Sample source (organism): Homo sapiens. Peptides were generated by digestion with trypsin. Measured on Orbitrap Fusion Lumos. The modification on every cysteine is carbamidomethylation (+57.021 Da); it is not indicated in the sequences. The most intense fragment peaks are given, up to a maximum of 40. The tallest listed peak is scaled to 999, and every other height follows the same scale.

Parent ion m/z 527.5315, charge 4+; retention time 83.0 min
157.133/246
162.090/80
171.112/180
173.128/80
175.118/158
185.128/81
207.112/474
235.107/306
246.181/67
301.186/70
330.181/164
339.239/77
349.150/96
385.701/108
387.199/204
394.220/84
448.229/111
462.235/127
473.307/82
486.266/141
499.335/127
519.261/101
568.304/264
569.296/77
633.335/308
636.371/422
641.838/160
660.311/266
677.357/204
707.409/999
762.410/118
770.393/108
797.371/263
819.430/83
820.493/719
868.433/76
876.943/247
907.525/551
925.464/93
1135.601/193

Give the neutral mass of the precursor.
Result 2106.097 Da; calc: (m/z − 1.00728) × 4.

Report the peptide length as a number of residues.
Residue count: 19.

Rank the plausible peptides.
1) VAAIDNGLAFPLKHPDSWR	99%

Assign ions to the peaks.
  660.31 y5
  568.30 y9++
  797.37 y6
  876.94 y15++
  677.36 y11++
  1135.60 y9
  171.11 b2
  641.84 y10++
  175.12 y1
  762.41 y13++
  448.23 y3
  925.46 y7
  819.43 y14++
  339.24 PLK internal
  868.43 y15-NH3++

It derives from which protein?
Phosphatidylinositol 4-kinase type 2-alpha (PI4K2A, Q9BTU6), residues 342 to 360.